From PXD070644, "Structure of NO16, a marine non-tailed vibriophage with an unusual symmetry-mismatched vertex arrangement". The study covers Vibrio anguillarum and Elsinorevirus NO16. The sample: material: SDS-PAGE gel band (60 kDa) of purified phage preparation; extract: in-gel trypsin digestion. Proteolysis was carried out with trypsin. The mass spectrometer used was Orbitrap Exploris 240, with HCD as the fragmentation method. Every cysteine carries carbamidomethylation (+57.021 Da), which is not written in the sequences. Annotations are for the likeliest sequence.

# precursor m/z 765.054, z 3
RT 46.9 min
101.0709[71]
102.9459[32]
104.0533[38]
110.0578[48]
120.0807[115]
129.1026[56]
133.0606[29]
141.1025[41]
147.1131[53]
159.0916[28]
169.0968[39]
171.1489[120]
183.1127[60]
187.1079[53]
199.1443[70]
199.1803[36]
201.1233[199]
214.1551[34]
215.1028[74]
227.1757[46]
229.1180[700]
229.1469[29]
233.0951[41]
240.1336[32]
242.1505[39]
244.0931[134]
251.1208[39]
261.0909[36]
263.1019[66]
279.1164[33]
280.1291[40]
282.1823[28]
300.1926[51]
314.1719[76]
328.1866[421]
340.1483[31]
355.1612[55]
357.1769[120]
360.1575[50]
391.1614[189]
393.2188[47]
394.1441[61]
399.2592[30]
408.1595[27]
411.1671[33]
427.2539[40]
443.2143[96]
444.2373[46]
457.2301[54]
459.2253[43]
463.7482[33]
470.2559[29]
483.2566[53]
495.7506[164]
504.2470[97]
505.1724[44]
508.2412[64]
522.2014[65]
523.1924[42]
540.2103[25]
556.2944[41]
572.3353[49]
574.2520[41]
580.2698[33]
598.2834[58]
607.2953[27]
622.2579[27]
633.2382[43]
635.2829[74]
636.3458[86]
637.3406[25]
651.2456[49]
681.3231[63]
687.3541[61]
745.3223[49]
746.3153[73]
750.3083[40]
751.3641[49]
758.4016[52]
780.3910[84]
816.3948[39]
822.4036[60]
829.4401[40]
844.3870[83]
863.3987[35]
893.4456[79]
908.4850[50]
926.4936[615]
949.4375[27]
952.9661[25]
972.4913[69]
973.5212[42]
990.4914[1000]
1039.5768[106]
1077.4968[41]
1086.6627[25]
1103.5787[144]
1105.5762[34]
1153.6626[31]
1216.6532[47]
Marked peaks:
* 101.0709 = Imm-Q
* 104.0533 = Imm-M
* 120.0807 = Imm-F
* 129.1026 = y1-H2O
* 141.1025 = int(PA-CO)
* 147.1131 = y1
* 169.0968 = int(PA)
* 171.1489 = int(VV-CO)
* 187.1079 = int(DV-CO)
* 199.1443 = int(VV)
* 199.1803 = int(LI-CO)
* 201.1233 = a2
* 214.1551 = int(QL-CO)
* 215.1028 = int(DV)
* 227.1757 = int(LI)
* 229.1180 = b2
* 233.0951 = int(EM-CO)
* 240.1336 = int(PAA)
* 242.1505 = int(QL)
* 244.0931 = int(DQ)
* 251.1208 = int(MF-CO)
* 261.0909 = int(EM)
* 263.1019 = int(FD)
* 279.1164 = int(MF)
* 282.1823 = int(IPA)
* 300.1926 = a3
* 314.1719 = int(DVV)
* 328.1866 = b3
* 355.1612 = int(PAAD)
* 357.1769 = int(DQL)
* 360.1575 = int(VEM)
* 391.1614 = int(FDQ)
* 393.2188 = y3
* 394.1441 = int(MFD)
* 399.2592 = a4
* 408.1595 = int(EMF)
* 427.2539 = b4
* 443.2143 = int(DVVE)
* 459.2253 = int(VVEM)
* 463.7482 = y9-CH4SO 2+
* 483.2566 = int(PAADK)
* 495.7506 = y9 2+
* 504.2470 = int(FDQL)
* 508.2412 = y4
* 522.2014 = int(MFDQ)
* 556.2944 = b5
* 598.2834 = int(PAADKD)
* 636.3458 = y5
* 751.3641 = y6
* 758.4016 = y7-CH4SO
* 816.3948 = b7-H2O
* 822.4036 = y7
* 829.4401 = y8-CH4SO
* 893.4456 = y8
* 926.4936 = y9-CH4SO
* 949.4375 = b8
* 972.4913 = y9-H2O
* 990.4914 = y9
* 1039.5768 = y10-CH4SO
* 1077.4968 = b9
* 1103.5787 = y10
* 1216.6532 = y11
Top candidate: IDVVEMFDQLIPAADKDM[Oxidation]VK
Probability: 0.99
Modified residues: oxidation on M18; Chemical formula: C101H165N23O33S2; Intensity explained: 80%; Cleavages seen: 15 of 19; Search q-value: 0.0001; From protein: Dihydrolipoyl dehydrogenase (lpdA, A0A191W1L6); Protein's organism: Vibrio anguillarum